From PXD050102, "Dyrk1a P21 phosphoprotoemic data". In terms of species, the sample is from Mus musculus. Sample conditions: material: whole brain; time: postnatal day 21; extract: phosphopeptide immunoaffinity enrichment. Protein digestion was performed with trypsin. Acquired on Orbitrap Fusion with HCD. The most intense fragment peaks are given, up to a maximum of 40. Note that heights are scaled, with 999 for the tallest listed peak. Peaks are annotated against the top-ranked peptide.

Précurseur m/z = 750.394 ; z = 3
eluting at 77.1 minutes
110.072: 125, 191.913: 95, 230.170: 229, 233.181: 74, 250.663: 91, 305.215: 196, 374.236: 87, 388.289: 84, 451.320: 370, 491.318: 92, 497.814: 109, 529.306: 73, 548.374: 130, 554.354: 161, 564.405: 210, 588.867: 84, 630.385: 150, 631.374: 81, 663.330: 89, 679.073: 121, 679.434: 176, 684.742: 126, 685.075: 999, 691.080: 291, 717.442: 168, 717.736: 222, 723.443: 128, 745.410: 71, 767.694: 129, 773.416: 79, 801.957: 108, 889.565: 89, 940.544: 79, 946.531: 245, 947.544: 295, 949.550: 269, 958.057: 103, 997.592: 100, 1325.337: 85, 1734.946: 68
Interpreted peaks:
- 451.320: y(1)
- 717.736: precursor-H3PO4³⁺
- 564.405: y(2)
- 305.215: cleaved tag
- 679.434: y(3)
- 554.354: b(4)²⁺
- 497.814: b(3)²⁺
- 588.867: b(5)-H3PO4²⁺
Best hit: [TMTpro]-EQK[TMTpro]LS[Phospho]T[Phospho]DDLK[TMTpro] (prob. 99%)
Mods: a TMTpro tag on the N-terminus, a TMTpro tag on K3, phosphorylation on S5, phosphorylation on T6 and a TMTpro tag on K10 | Matched intensity: 24% | Bonds covered: 5 of 9 | Source protein: Sodium channel regulatory subunit beta-2 (Scn2b, Q56A07) | Position in protein: 188-197 | Measured neutral mass: 2248.160 Da | Residues whose order the peaks leave open: E1-K3, S5-D7